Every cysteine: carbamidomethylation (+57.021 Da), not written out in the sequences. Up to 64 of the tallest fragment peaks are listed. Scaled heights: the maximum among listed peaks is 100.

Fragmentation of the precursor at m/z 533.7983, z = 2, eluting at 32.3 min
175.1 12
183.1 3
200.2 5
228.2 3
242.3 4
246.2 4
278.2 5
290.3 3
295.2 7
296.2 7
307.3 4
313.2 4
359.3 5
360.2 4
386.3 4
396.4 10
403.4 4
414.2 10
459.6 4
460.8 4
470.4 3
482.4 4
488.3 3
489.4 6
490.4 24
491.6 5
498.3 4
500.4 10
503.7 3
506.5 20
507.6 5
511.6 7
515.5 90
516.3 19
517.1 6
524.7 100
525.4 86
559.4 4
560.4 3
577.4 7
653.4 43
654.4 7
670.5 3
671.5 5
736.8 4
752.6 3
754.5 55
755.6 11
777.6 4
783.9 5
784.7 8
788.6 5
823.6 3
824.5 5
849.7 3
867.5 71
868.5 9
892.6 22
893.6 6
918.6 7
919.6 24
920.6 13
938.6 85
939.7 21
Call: KALTYSLDR - 99%
Modified residues: none | Calculated mass: 1065.5819 Da | Explained intensity: 58% | Bond coverage: 8 of 8 | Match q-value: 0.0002 | Taxon: Bacillus subtilis
Interpreted peaks: 524.7 -> parent-H2O++ | 938.6 -> y(8) | 867.5 -> y(7) | 754.5 -> y(6) | 653.4 -> y(5) | 490.4 -> y(4) | 892.6 -> b(8) | 939.7 -> y(8) 13C | 175.1 -> y(1) | 755.6 -> y(6) 13C | 414.2 -> b(4) | 396.4 -> b(4)-H2O | 868.5 -> y(7) 13C | 296.2 -> b(3)-NH3 | 654.4 -> y(5) 13C | 295.2 -> b(3)-H2O | 577.4 -> b(5) | 893.6 -> b(8) 13C | 200.2 -> b(2) | 491.6 -> y(4) 13C | 313.2 -> b(3) | 403.4 -> y(3) | 559.4 -> b(5)-H2O | 777.6 -> b(7) | 290.3 -> y(2) | 183.1 -> b(2)-NH3

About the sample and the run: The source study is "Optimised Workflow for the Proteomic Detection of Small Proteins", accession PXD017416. This one is from Bacillus subtilis subsp. subtilis str. 168. The proteins were cleaved with trypsin. Which fragmentation method? CID. The fragment scans are low resolution (about ±0.5 m/z).